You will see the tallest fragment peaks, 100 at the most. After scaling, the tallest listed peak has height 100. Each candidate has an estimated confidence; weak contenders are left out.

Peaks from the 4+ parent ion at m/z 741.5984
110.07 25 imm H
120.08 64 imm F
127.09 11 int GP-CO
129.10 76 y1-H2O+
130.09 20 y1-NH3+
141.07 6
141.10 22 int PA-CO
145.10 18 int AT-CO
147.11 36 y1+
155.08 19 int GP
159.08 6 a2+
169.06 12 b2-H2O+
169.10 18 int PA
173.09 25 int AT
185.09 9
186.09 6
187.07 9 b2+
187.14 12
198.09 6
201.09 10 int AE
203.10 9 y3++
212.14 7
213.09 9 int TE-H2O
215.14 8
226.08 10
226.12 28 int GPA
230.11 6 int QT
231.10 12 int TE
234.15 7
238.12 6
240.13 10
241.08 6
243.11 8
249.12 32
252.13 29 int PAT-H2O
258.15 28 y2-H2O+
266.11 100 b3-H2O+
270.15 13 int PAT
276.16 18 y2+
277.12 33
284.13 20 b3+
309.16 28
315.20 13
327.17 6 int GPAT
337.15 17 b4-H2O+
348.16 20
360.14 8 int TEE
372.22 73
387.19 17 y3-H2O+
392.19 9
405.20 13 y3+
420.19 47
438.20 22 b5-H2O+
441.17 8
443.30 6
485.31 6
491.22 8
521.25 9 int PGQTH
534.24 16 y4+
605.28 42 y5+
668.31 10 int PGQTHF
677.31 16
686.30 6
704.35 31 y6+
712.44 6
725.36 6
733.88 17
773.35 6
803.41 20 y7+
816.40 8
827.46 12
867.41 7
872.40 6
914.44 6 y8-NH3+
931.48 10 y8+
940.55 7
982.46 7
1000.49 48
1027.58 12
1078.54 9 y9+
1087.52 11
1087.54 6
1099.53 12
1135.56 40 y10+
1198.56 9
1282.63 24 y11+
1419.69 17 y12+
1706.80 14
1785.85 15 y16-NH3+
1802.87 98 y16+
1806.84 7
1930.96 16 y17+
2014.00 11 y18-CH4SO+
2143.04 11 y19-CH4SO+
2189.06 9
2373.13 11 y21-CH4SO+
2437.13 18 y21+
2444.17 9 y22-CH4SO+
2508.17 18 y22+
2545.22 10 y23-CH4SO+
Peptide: EGPATATEEM[+15.9949]KPGQTHFGFQVVAEEEK (99%)
PTMs: oxidation on M10; Molecular formula: C128H195N33O46S; Theoretical neutral mass: 2962.3655 Da; Mass error: -0.3 ppm; Cleavages seen: 18 of 26; Neutral mass: 2962.364 Da; Order not shown by the fragments: E1-G2, A4-T5, T7-M10, P12-T15

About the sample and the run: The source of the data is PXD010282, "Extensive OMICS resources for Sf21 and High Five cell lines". The study covers Spodoptera frugiperda and Trichoplusia ni. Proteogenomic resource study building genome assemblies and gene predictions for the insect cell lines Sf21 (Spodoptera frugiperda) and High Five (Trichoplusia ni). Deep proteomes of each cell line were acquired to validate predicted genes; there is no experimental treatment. Sample conditions: strain: Sf21; material: cells; extract: tryptic peptides, high pH reversed-phase prefractionated; method: MaxQuant Andromeda peak list, HCD FTMS. The protease here was trypsin. Fragment peaks have been charge-reduced to 1+ wherever their charge could be determined.